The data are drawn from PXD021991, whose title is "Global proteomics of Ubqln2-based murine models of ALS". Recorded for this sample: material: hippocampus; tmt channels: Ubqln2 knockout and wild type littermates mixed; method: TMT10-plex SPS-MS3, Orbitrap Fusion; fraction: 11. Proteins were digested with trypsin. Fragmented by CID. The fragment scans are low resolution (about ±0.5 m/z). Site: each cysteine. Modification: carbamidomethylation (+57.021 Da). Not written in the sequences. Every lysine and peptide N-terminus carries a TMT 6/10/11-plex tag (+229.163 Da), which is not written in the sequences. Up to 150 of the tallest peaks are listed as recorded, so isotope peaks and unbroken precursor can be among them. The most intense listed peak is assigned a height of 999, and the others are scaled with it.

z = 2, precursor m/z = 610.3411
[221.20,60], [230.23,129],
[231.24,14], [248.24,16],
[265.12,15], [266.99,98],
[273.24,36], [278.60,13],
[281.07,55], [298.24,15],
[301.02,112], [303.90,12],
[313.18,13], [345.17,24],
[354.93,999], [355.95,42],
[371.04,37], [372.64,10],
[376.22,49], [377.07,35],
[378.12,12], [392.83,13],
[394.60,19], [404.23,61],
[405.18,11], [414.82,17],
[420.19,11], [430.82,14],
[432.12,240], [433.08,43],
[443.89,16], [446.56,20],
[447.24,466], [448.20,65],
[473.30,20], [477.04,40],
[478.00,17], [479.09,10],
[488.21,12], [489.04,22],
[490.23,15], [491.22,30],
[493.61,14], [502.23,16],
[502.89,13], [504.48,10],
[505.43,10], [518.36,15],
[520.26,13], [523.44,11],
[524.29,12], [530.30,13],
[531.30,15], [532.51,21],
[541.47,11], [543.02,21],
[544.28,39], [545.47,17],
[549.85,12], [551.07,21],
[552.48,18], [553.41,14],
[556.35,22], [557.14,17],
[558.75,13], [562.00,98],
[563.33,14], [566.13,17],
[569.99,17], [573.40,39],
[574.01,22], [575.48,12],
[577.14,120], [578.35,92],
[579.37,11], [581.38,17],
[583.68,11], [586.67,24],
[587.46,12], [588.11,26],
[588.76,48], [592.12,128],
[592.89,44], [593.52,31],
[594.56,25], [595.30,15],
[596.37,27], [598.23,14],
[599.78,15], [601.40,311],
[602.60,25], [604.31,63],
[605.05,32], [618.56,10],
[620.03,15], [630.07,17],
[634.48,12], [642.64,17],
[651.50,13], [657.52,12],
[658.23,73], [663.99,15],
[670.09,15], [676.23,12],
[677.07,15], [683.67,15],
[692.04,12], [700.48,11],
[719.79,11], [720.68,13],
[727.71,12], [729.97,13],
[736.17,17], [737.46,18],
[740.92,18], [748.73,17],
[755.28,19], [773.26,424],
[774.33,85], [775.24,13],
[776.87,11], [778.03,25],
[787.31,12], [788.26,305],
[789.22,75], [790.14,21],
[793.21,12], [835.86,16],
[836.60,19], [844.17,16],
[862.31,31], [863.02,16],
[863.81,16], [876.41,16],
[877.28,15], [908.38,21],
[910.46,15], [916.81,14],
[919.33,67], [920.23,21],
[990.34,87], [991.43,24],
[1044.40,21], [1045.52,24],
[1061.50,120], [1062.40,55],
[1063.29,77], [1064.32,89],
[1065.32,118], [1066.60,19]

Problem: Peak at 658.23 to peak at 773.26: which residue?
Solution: gap=115.03; residue=aspartate (D); residue mass=115.03

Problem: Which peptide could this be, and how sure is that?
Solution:
* AMPEDAK (confidence 0.85)
* something unlisted (confidence 0.15)

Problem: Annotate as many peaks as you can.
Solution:
- 301.02: b1
- 376.22: y1
- 432.12: b2
- 433.08: b2 isotope
- 447.24: y2
- 448.20: y2 isotope
- 544.28: y3-H2O
- 545.47: y3-H2O isotope
- 601.40: precursor-H2O^2+
- 658.23: b4
- 773.26: b5
- 774.33: b5 isotope
- 788.26: y5
- 789.22: y5 isotope
- 919.33: y6
- 920.23: y6 isotope

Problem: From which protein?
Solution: PHD finger protein 20-like protein 1 (PHF20L1, A8MW92, Homo sapiens), residues 135 to 141 (not unique: other genes encoding it, 1).

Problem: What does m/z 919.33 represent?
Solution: The ion at m/z 919.33 is y6, corresponding to the last 6 residues (MPEDAK), charge 1+.